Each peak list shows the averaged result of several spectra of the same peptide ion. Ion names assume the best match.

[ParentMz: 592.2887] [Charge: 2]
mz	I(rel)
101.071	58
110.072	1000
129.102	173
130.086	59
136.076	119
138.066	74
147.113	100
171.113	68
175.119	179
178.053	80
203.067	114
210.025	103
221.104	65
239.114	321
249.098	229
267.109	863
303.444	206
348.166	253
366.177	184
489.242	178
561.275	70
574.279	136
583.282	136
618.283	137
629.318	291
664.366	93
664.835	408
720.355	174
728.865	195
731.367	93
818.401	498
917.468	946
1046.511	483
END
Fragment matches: 175.12 y1, 489.24 y4, 618.28 y5, 731.37 y6, 818.40 y7, 917.47 y8, 1046.51 y9, 267.11 b2, 366.18 b3, 249.10 b2-H2O, 239.11 a2, 583.28 prec-H2O 2+, 101.07 immonium Q, 110.07 immonium H
Peptide candidates:
1. HEVSLEGQER (prob. 99%)
Mods: none
Formula: C48H78N16O19
Calculated mass: 1182.5629 Da
Share of listed intensity explained: 66%
Bonds covered: 7 of 9
Source protein: Poly-beta-1,6-N-acetyl-D-glucosamine export protein (pgaA, P69434)
Residues: 677-686
Organism: Escherichia coli

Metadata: The specimen is from Escherichia coli. Method used for fragmentation: HCD.